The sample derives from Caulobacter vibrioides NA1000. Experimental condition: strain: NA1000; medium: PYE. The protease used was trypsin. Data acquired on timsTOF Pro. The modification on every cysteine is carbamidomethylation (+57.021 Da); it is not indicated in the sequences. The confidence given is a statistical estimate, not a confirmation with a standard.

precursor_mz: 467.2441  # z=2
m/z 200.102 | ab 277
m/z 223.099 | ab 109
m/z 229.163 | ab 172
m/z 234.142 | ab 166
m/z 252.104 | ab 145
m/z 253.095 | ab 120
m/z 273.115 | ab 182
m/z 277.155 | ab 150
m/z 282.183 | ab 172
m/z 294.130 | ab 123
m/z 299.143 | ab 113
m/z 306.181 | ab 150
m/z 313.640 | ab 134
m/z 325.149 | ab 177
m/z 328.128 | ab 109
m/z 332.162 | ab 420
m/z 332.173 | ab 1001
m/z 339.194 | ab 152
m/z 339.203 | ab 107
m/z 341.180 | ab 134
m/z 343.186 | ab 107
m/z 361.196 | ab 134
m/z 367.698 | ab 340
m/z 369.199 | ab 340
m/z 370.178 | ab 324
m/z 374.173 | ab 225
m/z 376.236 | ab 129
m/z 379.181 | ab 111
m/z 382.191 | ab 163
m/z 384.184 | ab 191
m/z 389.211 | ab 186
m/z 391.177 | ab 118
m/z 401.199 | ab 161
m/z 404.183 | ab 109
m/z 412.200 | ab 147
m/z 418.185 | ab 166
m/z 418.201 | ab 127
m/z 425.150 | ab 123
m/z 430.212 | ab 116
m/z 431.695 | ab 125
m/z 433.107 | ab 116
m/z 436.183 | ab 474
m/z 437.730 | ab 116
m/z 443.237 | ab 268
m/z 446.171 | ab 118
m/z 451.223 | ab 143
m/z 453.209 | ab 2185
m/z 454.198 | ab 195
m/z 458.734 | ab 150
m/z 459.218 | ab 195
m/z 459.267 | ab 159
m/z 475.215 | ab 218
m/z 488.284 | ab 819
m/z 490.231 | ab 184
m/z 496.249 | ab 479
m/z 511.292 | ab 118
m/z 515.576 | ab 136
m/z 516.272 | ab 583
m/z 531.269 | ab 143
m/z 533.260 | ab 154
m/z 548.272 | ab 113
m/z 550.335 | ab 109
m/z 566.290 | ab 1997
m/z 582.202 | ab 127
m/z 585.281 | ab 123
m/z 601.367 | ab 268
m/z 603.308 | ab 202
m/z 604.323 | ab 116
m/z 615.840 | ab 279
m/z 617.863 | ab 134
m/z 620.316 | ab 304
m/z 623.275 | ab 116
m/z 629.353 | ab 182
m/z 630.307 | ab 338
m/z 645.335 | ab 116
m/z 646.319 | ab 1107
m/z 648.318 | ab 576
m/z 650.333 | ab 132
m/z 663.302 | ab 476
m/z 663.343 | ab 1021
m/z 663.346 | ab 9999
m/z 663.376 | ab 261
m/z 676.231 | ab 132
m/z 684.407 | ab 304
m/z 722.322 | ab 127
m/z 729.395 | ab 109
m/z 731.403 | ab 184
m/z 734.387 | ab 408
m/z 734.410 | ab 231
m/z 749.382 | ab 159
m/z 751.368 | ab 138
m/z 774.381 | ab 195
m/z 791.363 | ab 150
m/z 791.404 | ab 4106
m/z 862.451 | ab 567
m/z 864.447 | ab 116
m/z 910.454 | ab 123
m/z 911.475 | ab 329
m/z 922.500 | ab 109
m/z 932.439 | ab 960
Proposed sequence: AAGAPLYDR, 99%
Mods: none
Chemical formula: C41H64N12O13
Theoretical neutral mass: 932.4716 Da
Cleavages seen: 6 of 8
Protein: Multidrug resistance ABC transporter, ATP-binding and permease components (CCNA_03533, A0A0H3CF72)
Residues: 368-376
Taxon: Caulobacter vibrioides
Neutral mass: 932.474 Da
Residues the ladder does not order: Y7-R9
Fragment annotation: {"b3": 200.102, "y2-17": 273.115, "int LY": 277.155, "int APL": 282.183, "y5^2+": 332.173, "int GAPL": 339.203, "y6^2+": 367.698, "y3-17": 436.183, "y3": 453.209, "p-17^2+": 458.734, "y4": 566.290, "y5-18": 645.335, "y5-17": 646.319, "y5": 663.346, "y6": 734.387, "y7-17": 774.381, "y7": 791.404, "y8": 862.451}